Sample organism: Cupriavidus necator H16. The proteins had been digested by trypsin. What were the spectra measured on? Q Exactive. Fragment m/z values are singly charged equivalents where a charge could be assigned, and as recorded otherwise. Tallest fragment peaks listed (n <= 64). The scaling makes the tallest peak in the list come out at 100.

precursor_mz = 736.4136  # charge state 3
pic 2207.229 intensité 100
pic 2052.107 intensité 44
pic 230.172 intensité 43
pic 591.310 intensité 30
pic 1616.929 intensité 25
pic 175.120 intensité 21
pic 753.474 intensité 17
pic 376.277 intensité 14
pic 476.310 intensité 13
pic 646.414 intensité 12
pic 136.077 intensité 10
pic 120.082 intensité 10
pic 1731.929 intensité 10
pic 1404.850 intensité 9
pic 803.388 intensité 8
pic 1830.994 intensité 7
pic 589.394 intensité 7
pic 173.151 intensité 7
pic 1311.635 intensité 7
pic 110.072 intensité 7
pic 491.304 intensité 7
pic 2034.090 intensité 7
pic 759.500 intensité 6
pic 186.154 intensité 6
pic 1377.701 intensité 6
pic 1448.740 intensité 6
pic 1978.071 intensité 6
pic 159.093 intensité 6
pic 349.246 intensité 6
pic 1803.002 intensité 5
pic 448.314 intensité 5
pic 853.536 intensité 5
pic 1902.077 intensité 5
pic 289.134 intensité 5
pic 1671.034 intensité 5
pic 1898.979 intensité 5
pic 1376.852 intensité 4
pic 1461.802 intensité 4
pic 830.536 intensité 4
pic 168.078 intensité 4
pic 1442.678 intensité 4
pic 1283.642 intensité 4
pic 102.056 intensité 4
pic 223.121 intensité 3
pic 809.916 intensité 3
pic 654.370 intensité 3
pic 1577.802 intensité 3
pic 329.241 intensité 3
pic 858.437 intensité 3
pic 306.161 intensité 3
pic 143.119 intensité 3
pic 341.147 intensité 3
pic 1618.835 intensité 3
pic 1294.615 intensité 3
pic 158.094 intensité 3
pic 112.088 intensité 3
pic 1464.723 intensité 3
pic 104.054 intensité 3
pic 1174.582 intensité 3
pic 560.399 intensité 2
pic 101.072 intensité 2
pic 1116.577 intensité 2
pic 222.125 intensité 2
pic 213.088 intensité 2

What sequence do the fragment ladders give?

The precursor is at m/z 736.4136, its charge is 3+, and its neutral mass is 2206.219 Da.

y series | from C-terminus | start H2O + H+ (19.018):
y1 175.120: +156.102 = R
y2 306.161: +131.041 = M
y4 591.310: +285.149 = a gap, perhaps E + R, or V + W
y6 803.388: +212.078 = a gap, perhaps D + P
y? 1377.701: +574.313 = residues left unassigned
y? 1448.740: +71.039 = A
y? 1618.835: +170.095 = a gap, perhaps A + V, or G + L/I
y? 1731.929: +113.094 = L/I
y? 1830.994: +99.065 = V
From the final y ion to the full peptide (MH+): 376.23 = F with the terminal +229.16

b ladder, read from the N-terminal end, beginning with a proton (1.007):
b2 476.310: +475.303 = a gap, perhaps F + V, after taking off the terminal +229.16
b3 589.394: +113.084 = L/I
b4 646.414: +57.020 = G
b5 759.500: +113.086 = L/I
b6 830.536: +71.036 = A
b? 1404.850: +574.314 = residues left unassigned
b? 1616.929: +212.079 = a gap, perhaps D + P
b? 1803.002: +186.073 = W
b? 1902.077: +99.075 = V
Gap between the last b ion and the whole peptide (MH+, less water): 287.14 = a gap, perhaps M + R, or T + W

Combined: (tmt)-FVLGLA<574.314><212.079>WVMR. These steps give only the mass of each gap. Mass does not tell L from I, so L stands for either.

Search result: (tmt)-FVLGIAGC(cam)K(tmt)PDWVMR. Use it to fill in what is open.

574.314 = GC(cam)K(tmt) (calculated 574.310)
212.079 = PD (calculated 212.080)
The peptide's calculated mass is 2206.216 Da.

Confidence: 99%
Explained peaks: 2207.23 (precursor), 230.17 (tag ion), 591.31 (y4), 1616.93 (b11), 175.12 (y1), 476.31 (b2), 646.41 (b4), 120.08 (immonium F), 1731.93 (y13), 1404.85 (b9), 803.39 (y6), 1830.99 (y14), 589.39 (b3), 759.50 (b5), 1377.70 (y9), 1448.74 (y10), 159.09 (immonium W), 349.25 (a1), 1803.00 (b12), 448.31 (a2), 1902.08 (b13), 289.13 (y2-NH3), 1376.85 (a9), 830.54 (b6), 306.16 (y2), 1618.84 (y12), 158.09 (y1-NH3), 112.09 (immonium R-NH3), 104.05 (immonium M)